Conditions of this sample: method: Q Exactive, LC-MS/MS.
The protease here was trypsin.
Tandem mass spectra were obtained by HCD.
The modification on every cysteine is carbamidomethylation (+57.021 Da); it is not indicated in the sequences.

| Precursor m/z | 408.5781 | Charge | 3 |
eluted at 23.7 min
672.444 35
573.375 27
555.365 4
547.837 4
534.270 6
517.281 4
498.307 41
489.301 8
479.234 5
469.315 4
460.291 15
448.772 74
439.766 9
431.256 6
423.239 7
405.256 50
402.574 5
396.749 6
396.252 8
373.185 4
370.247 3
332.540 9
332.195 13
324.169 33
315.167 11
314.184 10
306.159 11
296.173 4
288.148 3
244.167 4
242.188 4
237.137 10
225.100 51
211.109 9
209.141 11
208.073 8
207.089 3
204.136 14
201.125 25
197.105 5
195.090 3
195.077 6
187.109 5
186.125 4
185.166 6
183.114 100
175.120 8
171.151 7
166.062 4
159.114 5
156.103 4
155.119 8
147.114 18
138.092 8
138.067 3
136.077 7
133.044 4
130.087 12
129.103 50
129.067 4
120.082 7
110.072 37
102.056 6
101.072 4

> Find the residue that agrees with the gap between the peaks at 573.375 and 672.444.
Here the gap is 99.069, a match for valine (V) with its residue mass of 99.068.

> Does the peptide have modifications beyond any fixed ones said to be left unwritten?
No.

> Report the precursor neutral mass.
The m/z less the proton mass (1.00728), all multiplied by 3, is 1222.712 Da.

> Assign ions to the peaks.
y(8)²⁺ (448.772); internal SH (225.100); y(1)-H2O (129.103); y(7)²⁺ (405.256); y(9)²⁺ (498.307); immonium H (110.072); y(6) (672.444); internal VSH (324.169); y(5) (573.375); a(2) (201.125); y(1) (147.114); y(4) (460.291); y(2) (204.136); y(3) (332.195); y(1)-NH3 (130.087); internal VSH-H2O (306.159); y(3)-NH3 (315.167); internal HV-CO (209.141); y(3)-H2O (314.184); internal HV (237.137); y(8)-H2O²⁺ (439.766); b(2)-H2O (211.109); y(9)³⁺ (332.540); y(9)-H2O²⁺ (489.301); internal VVSH (423.239); a(1) (102.056); b(5)-H2O (534.270); y(2)-NH3 (187.109); internal SH-CO (197.105); precursor-H2O³⁺ (402.574); internal IK (242.188); y(2)-H2O (186.125); internal VIKQ (469.315); immonium Q (101.072); y(10)²⁺ (547.837); internal SH-H2O (207.089); internal IKQ (370.247)

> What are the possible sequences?
EVVSHVIKQGK, probability 0.99